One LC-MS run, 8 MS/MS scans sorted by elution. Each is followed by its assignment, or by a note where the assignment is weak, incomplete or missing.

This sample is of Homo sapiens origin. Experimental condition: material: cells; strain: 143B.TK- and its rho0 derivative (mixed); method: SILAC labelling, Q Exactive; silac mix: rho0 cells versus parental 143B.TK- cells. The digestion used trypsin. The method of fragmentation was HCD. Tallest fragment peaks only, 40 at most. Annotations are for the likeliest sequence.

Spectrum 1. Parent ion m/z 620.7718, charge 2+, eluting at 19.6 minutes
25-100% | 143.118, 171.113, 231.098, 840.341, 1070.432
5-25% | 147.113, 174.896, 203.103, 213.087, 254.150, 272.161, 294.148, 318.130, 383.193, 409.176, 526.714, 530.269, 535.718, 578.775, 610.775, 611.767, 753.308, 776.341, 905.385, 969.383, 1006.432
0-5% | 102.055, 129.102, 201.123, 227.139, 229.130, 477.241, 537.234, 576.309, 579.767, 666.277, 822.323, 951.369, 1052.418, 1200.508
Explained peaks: 102.055 = immonium E, 129.102 = y1-H2O, 143.118 = a2, 147.113 = y1, 171.113 = b2, 201.123 = internal VT, 203.103 = internal TE-CO, 213.087 = internal TE-H2O, 231.098 = internal TE, 254.150 = b3-H2O, 272.161 = b3, 294.148 = y2, 318.130 = internal TES, 383.193 = b4-H2O, 409.176 = y3, 526.714 = y9-H2O(2+), 535.718 = y9(2+), 537.234 = y4, 611.767 = p-H2O(2+), 666.277 = y5, 753.308 = y6, 776.341 = y7-CH4SO, 822.323 = y7-H2O, 840.341 = y7, 905.385 = y8-CH4SO, 951.369 = y8-H2O, 969.383 = y8, 1006.432 = y9-CH4SO, 1052.418 = y9-H2O, 1070.432 = y9
Best candidate: AVTESSEQDM(ox)K
P(correct): 99%
Residues whose order the peaks leave open: A1-V2

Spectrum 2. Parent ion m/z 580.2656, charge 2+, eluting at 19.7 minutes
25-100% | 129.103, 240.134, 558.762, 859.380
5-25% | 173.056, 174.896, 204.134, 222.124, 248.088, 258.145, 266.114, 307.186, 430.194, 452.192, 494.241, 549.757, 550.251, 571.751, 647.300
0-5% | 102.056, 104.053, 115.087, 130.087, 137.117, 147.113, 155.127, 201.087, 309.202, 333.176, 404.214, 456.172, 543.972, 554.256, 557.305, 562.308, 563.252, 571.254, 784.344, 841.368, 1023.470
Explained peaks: 102.056 = immonium E, 129.103 = y1-H2O, 130.087 = y1-NH3, 147.113 = y1, 173.056 = b1, 204.134 = y2, 333.176 = y3, 404.214 = y4, 430.194 = y8(2+), 456.172 = internal PDQD, 494.241 = y9(2+), 571.751 = p-NH3(2+), 647.300 = y6, 841.368 = y8-H2O, 859.380 = y8
Best candidate: (carb)-EKPDQDAEGK
P(correct): 99%
Residues whose order the peaks leave open: P3-D4, Q5-D6

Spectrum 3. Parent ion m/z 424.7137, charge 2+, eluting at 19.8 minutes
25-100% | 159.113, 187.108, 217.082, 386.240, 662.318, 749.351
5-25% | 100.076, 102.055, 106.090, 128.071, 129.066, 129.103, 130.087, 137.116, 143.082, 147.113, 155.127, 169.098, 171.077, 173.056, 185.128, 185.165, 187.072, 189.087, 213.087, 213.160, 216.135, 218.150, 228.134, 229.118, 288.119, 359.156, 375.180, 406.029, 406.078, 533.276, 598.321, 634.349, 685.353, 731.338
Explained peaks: 102.055 = immonium E, 129.103 = y1-H2O, 130.087 = y1-NH3, 143.082 = internal AA, 147.113 = y1, 159.113 = a2, 169.098 = b2-H2O, 187.108 = b2, 189.087 = internal SE-CO, 217.082 = internal SE, 218.150 = y2, 375.180 = y7(2+), 386.240 = y4, 533.276 = y5, 598.321 = y6-CH4SO, 662.318 = y6, 685.353 = y7-CH4SO, 731.338 = y7-H2O, 749.351 = y7
Best candidate: VSEM(ox)PAAK
P(correct): 99%
Residues whose order the peaks leave open: P5-A6

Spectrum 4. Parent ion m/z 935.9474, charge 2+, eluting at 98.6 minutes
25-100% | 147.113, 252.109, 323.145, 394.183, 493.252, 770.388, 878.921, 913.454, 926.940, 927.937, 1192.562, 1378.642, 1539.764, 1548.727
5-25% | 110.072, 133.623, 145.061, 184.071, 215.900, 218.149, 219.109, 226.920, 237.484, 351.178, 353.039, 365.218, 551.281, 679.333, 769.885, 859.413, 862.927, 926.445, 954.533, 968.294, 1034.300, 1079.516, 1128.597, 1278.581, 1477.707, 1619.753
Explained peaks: 110.072 = immonium H, 147.113 = y1, 218.149 = y2, 252.109 = b2, 323.145 = b3, 365.218 = y3, 394.183 = b4, 493.252 = b5, 551.281 = y5, 679.333 = b6, 878.921 = y16(2+), 926.940 = p-H2O(2+), 1192.562 = b11, 1378.642 = y12, 1477.707 = y13, 1548.727 = y14
Best candidate: (carb)-AHAAVWNAQEAQADFAK
P(correct): 99%
Residues whose order the peaks leave open: N7-A11, A13-D14

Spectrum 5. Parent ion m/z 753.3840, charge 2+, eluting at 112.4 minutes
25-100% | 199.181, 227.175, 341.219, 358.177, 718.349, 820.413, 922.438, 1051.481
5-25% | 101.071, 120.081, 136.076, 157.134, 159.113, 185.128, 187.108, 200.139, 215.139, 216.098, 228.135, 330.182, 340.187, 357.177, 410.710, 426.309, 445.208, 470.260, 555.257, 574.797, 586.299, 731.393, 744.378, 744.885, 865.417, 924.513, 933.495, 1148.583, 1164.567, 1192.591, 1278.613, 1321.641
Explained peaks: 101.071 = immonium Q, 120.081 = immonium F, 199.181 = a2, 200.139 = internal LN-CO, 216.098 = internal SQ, 227.175 = b2, 228.135 = internal LN, 341.219 = b3, 357.177 = internal NLE, 470.260 = internal LNLE, 718.349 = y7, 744.378 = p-NH3(2+), 744.885 = p-NH3(2+)+i, 865.417 = y8, 922.438 = y9, 1051.481 = y10, 1164.567 = y11, 1278.613 = y12
Best candidate: LLNLEGFPSGSQSR selected as M+1
P(correct): 65%
Alternative assignments: LLN(deam)LEGFPSGSQSR (20%)

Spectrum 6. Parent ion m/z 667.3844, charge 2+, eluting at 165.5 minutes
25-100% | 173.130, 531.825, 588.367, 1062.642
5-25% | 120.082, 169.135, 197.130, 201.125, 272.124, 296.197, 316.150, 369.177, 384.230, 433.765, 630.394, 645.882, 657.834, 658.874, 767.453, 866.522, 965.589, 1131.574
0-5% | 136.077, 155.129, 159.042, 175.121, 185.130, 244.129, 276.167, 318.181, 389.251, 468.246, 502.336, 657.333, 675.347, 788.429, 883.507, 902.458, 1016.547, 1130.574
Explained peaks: 159.042 = b1, 169.135 = internal PV-CO, 175.121 = y1, 197.130 = internal PV, 244.129 = a2, 272.124 = b2, 276.167 = y2, 296.197 = internal PVV, 369.177 = b3, 384.230 = y6(2+), 389.251 = y3, 433.765 = y7(2+), 468.246 = b4, 502.336 = y4, 531.825 = y9(2+), 588.367 = y10(2+), 630.394 = y5, 658.874 = p-NH3(2+), 767.453 = y6, 866.522 = y7, 965.589 = y8, 1062.642 = y9
Best candidate: (carb)-DIPVVHQLLTR
P(correct): 99%
Residues whose order the peaks leave open: none

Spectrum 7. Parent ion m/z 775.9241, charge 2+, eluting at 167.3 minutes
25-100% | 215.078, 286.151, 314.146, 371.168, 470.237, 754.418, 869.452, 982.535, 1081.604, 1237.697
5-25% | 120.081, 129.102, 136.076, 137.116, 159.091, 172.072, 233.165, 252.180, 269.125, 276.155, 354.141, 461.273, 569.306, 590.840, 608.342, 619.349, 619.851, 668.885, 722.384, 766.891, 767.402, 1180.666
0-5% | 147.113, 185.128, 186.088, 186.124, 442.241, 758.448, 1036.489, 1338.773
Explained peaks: 120.081 = immonium F, 129.102 = y1-H2O, 147.113 = y1, 186.124 = internal GK, 215.078 = b2, 276.155 = y2, 286.151 = a3, 314.146 = b3, 354.141 = b4-NH3, 371.168 = b4, 442.241 = a5, 461.273 = y4, 470.237 = b5, 569.306 = b6, 590.840 = y10(2+), 608.342 = y5, 619.349 = y11(2+), 619.851 = y11(2+)+i, 668.885 = y12(2+), 722.384 = y6, 767.402 = p-NH3(2+), 869.452 = y7, 982.535 = y8, 1081.604 = y9, 1180.666 = y10, 1237.697 = y11
Best candidate: (carb)-GNVGVVLFNFGKEK
P(correct): 99%
Residues whose order the peaks leave open: G1-N2, G11-K12

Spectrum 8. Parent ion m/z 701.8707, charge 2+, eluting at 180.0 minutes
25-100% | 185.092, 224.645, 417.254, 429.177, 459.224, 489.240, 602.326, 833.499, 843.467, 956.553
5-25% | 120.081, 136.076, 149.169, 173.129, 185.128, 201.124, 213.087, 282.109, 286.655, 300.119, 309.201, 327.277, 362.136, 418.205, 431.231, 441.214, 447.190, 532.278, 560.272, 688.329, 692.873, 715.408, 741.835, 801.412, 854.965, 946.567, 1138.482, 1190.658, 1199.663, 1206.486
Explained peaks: 120.081 = immonium F, 185.092 = a2, 185.128 = internal LA, 213.087 = b2, 282.109 = b3-H2O, 300.119 = b3, 418.205 = y3, 429.177 = b4-H2O, 447.190 = b4, 489.240 = y4, 532.278 = a5, 560.272 = b5, 602.326 = y5, 688.329 = b6, 715.408 = y6, 801.412 = b7, 843.467 = y7, 956.553 = y8, 1190.658 = y10
Best candidate: DPSFLQLLAENR
P(correct): 99%
Residues whose order the peaks leave open: D1-P2, E10-R12